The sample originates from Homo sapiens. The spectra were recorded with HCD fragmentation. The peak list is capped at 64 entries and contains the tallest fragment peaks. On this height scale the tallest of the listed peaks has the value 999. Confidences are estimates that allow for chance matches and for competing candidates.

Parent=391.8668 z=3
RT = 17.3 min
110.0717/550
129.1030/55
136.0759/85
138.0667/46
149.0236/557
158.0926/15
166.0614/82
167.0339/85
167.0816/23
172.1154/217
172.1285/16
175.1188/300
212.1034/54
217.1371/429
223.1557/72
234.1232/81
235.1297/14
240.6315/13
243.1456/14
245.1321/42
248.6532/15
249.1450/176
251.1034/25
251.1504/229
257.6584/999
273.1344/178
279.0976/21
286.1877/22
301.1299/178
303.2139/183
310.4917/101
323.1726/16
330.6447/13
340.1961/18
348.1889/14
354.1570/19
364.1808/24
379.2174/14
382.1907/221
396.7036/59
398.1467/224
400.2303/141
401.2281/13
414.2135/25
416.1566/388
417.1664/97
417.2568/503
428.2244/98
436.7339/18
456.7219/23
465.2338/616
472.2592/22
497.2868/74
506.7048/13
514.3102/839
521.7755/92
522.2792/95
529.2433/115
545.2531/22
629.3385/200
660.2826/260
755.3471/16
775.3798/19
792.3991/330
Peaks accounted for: 175.1188 y1 +R, 303.2139 y2 +K, 417.2568 y3 +N, 514.3102 y4 +P, 257.6584 y4²⁺, 629.3385 y5 +D, 792.3991 y6 +Y, 396.7036 y6²⁺, 465.2338 y7²⁺ +H, 310.4917 y7³⁺, 521.7755 y8²⁺ +L, 348.1889 y8³⁺, 245.1321 b2 +ML, 382.1907 b3 +H, 545.2531 b4 +Y, 273.1344 b4²⁺, 660.2826 b5 +D, 330.6447 b5²⁺, 158.0926 y1-NH3, 286.1877 y2-NH3, 400.2303 y3-NH3, 497.2868 y4-NH3, 249.1450 y4-NH3²⁺, 775.3798 y6-NH3, 456.7219 y7-NH3²⁺, 364.1808 b3-H2O, 217.1371 a2, 212.1034 internal PN, 223.1557 internal LH-CO, 243.1456 internal NK, 251.1034 internal YD-CO, 251.1504 internal LH, 279.0976 internal YD, 301.1299 internal HY, 340.1961 internal PNK, 414.2135 internal LHY, 416.1566 internal HYD, 529.2433 internal LHYD, 110.0717 imm. H, 136.0759 imm. Y, 522.2792 y8²⁺ M+1
Call: MLHYDPNKR
Estimated confidence: high
Competing matches: nothing close
Formula: C51H80N16O14S
Calculated mass: 1172.5761 Da
Mass error: +2.1 ppm
Cleavages seen: 8 of 8
Protein: Cyclin-dependent kinase 2 (CDK2, P24941)
Position in protein: 266-274
Observed mass: 1172.579 Da
Order not fixed by the main ion series: none